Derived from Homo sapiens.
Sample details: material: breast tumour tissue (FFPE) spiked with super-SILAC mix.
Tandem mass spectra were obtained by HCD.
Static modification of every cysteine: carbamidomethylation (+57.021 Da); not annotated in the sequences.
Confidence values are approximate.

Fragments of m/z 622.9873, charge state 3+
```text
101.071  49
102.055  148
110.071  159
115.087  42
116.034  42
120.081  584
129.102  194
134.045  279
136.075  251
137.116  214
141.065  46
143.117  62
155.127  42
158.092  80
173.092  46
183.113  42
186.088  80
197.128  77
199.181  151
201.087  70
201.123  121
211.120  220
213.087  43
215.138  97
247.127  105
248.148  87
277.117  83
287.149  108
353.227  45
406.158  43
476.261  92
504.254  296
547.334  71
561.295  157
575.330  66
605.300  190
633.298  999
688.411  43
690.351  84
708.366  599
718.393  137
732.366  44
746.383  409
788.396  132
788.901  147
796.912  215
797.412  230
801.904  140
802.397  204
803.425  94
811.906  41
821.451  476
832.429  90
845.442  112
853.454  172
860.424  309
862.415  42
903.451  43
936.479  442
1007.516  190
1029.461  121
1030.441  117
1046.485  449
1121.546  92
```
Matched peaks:
- b5, 633.298
- y6, 708.366
- immonium F, 120.081
- y7, 821.451
- b9, 1046.485
- y8, 936.479
- b6, 746.383
- b7, 860.424
- b4, 504.254
- y1, 134.045
- b2-NH3, 211.120
- b14-NH3 2+, 802.397
- y9, 1007.516
- a5, 605.300
- y5, 561.295
- immonium E, 102.055
- b14-H2O 2+, 801.904
- b9-NH3, 1029.461
- y2, 247.127
- int TL, 215.138
- y7-H2O, 803.425
- a4, 476.261
- y10, 1121.546
- a7, 832.429
- y6-H2O, 690.351
- int FE, 277.117
- int NA-CO, 158.092
- int NA, 186.088
- int TL-H2O, 197.128
- int FEE, 406.158
- y1-H2O, 116.034
Match: ARFEELNADLFRGTLD (firm)
Modifications: none
Formula: C82H127N23O27
Monoisotopic mass: 1865.9272 Da
Cleavages seen: 10 of 15
Neutral mass: 1865.940 Da
Stretches of unproven order: A1-E4, R12-T14